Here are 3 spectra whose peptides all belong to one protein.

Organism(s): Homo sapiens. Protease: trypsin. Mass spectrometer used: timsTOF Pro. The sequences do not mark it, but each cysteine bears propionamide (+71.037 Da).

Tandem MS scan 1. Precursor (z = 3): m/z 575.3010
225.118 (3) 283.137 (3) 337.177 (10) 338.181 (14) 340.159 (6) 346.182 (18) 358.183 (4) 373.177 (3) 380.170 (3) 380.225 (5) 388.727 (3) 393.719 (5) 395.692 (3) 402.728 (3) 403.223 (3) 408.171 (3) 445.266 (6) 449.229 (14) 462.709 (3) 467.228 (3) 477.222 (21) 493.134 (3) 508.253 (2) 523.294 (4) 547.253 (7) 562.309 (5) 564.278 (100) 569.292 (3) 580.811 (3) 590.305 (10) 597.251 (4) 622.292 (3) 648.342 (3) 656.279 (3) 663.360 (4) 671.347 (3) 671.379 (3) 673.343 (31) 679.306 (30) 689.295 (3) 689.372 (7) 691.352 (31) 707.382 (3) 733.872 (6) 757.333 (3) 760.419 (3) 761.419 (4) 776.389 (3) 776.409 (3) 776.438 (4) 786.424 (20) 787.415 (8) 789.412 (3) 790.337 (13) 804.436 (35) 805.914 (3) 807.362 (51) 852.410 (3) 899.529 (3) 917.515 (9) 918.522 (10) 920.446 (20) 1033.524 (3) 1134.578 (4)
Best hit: PNQHLTIIQDPEYR
Conf.: secure
Annotated peaks: [(338.181, "y2"), (467.228, "y3"), (564.278, "y4"), (679.306, "y5"), (807.362, "y6"), (920.446, "y7"), (1033.524, "y8"), (1134.578, "y9"), (340.159, "b3"), (477.222, "b4"), (590.305, "b5"), (691.352, "b6"), (346.182, "b6 2+"), (804.436, "b7"), (402.728, "b7 2+"), (917.515, "b8"), (523.294, "b9 2+"), (580.811, "b10 2+"), (547.253, "y4-NH3"), (790.337, "y6-NH3"), (673.343, "b6-H2O"), (337.177, "b6-H2O 2+"), (786.424, "b7-H2O"), (787.415, "b7-NH3"), (393.719, "b7-H2O 2+"), (449.229, "a4"), (562.309, "a5"), (663.360, "a6"), (776.438, "a7"), (569.292, "prec-H2O 3+"), (380.170, "internal-NQH"), (918.522, "b8 M+1")]

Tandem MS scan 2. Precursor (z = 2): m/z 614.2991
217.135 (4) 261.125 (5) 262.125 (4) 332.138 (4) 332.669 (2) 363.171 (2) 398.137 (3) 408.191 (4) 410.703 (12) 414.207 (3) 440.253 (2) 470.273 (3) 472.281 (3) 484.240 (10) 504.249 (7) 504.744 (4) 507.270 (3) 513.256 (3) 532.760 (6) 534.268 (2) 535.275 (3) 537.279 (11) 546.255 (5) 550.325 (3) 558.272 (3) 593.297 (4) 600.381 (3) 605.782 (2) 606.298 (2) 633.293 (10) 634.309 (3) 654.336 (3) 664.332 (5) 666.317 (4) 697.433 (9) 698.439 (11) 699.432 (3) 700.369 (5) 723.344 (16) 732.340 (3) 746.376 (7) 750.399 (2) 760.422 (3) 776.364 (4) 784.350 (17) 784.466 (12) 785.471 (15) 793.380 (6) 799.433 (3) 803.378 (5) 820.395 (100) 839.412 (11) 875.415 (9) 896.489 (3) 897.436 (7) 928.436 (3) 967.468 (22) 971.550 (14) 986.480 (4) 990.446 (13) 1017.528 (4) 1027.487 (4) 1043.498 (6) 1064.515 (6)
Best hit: YPFPGETFNR
Conf.: secure
Annotated peaks: [(537.279, "y4"), (666.317, "y5"), (723.344, "y6"), (820.395, "y7"), (410.703, "y7 2+"), (967.468, "y8"), (484.240, "y8 2+"), (1064.515, "y9"), (532.760, "y9 2+"), (261.125, "b2"), (408.191, "b3"), (803.378, "y7-NH3"), (605.782, "prec-NH3 2+")]

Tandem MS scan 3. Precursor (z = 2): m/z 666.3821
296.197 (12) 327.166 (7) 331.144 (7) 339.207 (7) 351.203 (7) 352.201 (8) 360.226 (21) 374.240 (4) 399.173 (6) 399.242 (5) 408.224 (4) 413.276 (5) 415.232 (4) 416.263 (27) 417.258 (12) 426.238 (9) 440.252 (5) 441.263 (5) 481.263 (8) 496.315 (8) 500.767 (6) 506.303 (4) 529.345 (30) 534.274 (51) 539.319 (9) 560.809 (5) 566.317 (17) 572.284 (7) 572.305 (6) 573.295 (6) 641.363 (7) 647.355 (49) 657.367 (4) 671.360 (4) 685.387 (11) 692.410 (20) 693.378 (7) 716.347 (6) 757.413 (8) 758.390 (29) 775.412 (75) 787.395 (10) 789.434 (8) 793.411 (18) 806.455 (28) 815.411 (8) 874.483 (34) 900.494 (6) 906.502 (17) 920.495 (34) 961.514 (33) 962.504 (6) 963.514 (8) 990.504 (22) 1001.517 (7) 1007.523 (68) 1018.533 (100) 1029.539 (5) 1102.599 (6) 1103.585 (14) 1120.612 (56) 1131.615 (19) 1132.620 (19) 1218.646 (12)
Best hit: LSLGSVQLCGVGK
Conf.: probable
Annotated peaks: [(360.226, "y4"), (534.274, "y5"), (647.355, "y6"), (775.412, "y7"), (874.483, "y8"), (961.514, "y9"), (481.263, "y9 2+"), (1018.533, "y10"), (1131.615, "y11"), (566.317, "y11 2+"), (1218.646, "y12"), (685.387, "b7"), (1029.539, "b10"), (758.390, "y7-NH3"), (1001.517, "y10-NH3"), (500.767, "y10-H2O 2+"), (296.197, "b3-H2O"), (440.252, "b5-H2O"), (539.319, "b6-H2O"), (657.367, "prec-H2O 2+"), (331.144, "internal-CGV"), (1132.620, "y11 M+1")]

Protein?
Glycogen debranching enzyme (AGL, P35573).